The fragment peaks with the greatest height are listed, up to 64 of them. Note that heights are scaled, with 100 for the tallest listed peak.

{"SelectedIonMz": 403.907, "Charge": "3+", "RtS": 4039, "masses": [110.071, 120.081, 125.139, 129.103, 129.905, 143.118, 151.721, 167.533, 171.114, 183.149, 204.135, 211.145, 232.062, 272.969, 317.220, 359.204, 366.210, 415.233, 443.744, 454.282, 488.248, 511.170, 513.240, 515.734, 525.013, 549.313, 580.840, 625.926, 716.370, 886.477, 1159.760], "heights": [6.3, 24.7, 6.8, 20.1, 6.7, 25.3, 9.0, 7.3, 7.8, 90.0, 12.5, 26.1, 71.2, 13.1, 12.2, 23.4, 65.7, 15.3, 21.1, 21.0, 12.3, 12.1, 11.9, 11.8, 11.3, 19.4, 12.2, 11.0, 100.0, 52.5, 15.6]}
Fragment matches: 110.071: imm H; 120.081: imm F; 129.103: y1-H2O; 143.118: int. LG-CO; 171.114: int. LG; 183.149: a2; 204.135: y2; 211.145: b2; 317.220: y3; 366.210: y10^3+; 415.233: y7^2+; 443.744: y8^2+; 454.282: y4; 716.370: y6; 886.477: y8
Peptide call: LPLGIFDHLGK, probability 0.99
Mods: none
Formula: C58H92N14O14
Theoretical neutral mass: 1208.6917 Da
Protein match: Leucine-rich repeat-containing protein 15 (LRRC15, Q8TF66)
Order taken from the database: F6-D7, G10-K11

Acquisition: Material from Homo sapiens was analysed. Tandem mass spectra were obtained by HCD.